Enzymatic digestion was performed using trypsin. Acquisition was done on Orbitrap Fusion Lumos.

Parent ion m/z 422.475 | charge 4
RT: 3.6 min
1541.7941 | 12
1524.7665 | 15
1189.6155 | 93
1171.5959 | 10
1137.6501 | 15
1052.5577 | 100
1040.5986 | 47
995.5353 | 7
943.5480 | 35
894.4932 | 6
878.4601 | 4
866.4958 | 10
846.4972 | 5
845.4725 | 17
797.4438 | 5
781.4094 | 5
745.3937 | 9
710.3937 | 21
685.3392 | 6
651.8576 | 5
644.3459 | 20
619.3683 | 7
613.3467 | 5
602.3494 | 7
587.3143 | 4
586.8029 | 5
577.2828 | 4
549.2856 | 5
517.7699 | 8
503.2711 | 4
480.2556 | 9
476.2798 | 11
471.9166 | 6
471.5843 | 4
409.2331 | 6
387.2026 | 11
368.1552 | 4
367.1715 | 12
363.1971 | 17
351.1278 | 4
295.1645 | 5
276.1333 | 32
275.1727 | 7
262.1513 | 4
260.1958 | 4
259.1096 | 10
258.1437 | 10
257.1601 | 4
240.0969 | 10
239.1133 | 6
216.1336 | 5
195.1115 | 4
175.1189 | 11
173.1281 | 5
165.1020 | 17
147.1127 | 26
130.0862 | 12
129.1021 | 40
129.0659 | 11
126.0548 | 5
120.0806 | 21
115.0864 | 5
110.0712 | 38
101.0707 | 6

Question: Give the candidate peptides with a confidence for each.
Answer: QQQLHGERPHLTSR [0.99]

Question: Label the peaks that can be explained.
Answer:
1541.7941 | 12 [y13-NH3]
1524.7665 | 15 [n/a]
1189.6155 | 93 [y10]
1171.5959 | 10 [y10-H2O]
1137.6501 | 15 [n/a]
1052.5577 | 100 [y9]
1040.5986 | 47 [n/a]
995.5353 | 7 [y8]
943.5480 | 35 [n/a]
894.4932 | 6 [n/a]
878.4601 | 4 [n/a]
866.4958 | 10 [y7]
846.4972 | 5 [n/a]
845.4725 | 17 [n/a]
797.4438 | 5 [n/a]
781.4094 | 5 [n/a]
745.3937 | 9 [n/a]
710.3937 | 21 [y6]
685.3392 | 6 [n/a]
651.8576 | 5 [y11^2]
644.3459 | 20 [n/a]
619.3683 | 7 [n/a]
613.3467 | 5 [y5]
602.3494 | 7 [n/a]
587.3143 | 4 [n/a]
586.8029 | 5 [y10-NH3^2]
577.2828 | 4 [n/a]
549.2856 | 5 [n/a]
517.7699 | 8 [n/a]
503.2711 | 4 [n/a]
480.2556 | 9 [b4-H2O]
476.2798 | 11 [y4]
471.9166 | 6 [n/a]
471.5843 | 4 [n/a]
409.2331 | 6 [n/a]
387.2026 | 11 [n/a]
368.1552 | 4 [b3-NH3]
367.1715 | 12 [b3-H2O]
363.1971 | 17 [y3]
351.1278 | 4 [n/a]
295.1645 | 5 [n/a]
276.1333 | 32 [n/a]
275.1727 | 7 [n/a]
262.1513 | 4 [y2]
260.1958 | 4 [n/a]
259.1096 | 10 [n/a]
258.1437 | 10 [n/a]
257.1601 | 4 [n/a]
240.0969 | 10 [b2-NH3]
239.1133 | 6 [b2-H2O]
216.1336 | 5 [n/a]
195.1115 | 4 [n/a]
175.1189 | 11 [y1]
173.1281 | 5 [n/a]
165.1020 | 17 [n/a]
147.1127 | 26 [n/a]
130.0862 | 12 [n/a]
129.1021 | 40 [n/a]
129.0659 | 11 [n/a]
126.0548 | 5 [n/a]
120.0806 | 21 [n/a]
115.0864 | 5 [n/a]
110.0712 | 38 [immonium H]
101.0707 | 6 [a1]

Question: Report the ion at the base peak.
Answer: m/z 1052.5577 is identified as y9, representing the last 9 residues (GERPHLTSR), charge 1+.

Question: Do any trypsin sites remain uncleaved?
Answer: No, none.

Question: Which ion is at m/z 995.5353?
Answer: m/z 995.5353 is identified as y8, representing the last 8 residues (ERPHLTSR), charge 1+.